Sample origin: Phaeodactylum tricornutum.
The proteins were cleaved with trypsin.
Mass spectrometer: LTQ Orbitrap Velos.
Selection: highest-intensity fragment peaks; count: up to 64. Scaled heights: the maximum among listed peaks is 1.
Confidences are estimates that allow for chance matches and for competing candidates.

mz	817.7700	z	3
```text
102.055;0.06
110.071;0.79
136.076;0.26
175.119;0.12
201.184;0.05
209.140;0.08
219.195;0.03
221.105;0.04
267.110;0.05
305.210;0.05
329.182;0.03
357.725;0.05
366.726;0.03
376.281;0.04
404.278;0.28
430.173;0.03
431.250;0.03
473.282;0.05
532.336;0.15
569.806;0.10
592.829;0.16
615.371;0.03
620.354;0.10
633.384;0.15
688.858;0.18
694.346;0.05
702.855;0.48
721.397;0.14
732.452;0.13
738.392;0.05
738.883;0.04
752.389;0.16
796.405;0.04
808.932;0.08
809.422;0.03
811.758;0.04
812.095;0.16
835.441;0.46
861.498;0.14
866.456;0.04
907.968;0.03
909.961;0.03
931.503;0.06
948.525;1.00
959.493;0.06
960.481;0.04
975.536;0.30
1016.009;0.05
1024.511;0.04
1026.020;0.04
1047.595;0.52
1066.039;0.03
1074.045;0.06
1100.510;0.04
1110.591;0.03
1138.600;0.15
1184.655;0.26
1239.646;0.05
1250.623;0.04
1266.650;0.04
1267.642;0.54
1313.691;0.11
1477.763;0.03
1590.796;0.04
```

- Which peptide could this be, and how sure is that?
  [iTRAQ8plex]-VQTVENYEHVLNTFAQVR 0.99

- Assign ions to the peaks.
  102.06 = immonium E, 110.07 = immonium H, 136.08 = immonium Y, 175.12 = y1+, 267.11 = internal EH, 305.21 = whole tag, 329.18 = internal QTV, 376.28 = a1+, 404.28 = b1+, 430.17 = internal YEH, 473.28 = y4+, 532.34 = b2+, 592.83 = y10++, 615.37 = b3-H2O+, 620.35 = y5+, 633.38 = b3+, 694.35 = b9-NH3++, 702.86 = b9++, 721.40 = y6+, 732.45 = b4+, 738.88 = y12++, 752.39 = b10++, 808.93 = b11++, 811.76 = parent-H2O+++, 812.10 = parent-NH3+++, 835.44 = y7+, 861.50 = b5+, 907.97 = b13-NH3++, 909.96 = y15++, 931.50 = y8-NH3+, 948.53 = y8+, 960.48 = y16++, 975.54 = b6+, 1016.01 = y17-NH3++, 1024.51 = y17++, 1047.60 = y9+, 1138.60 = b7+, 1184.66 = y10+, 1239.65 = a8+, 1250.62 = b8-NH3+, 1267.64 = b8+, 1313.69 = y11+, 1590.80 = y13+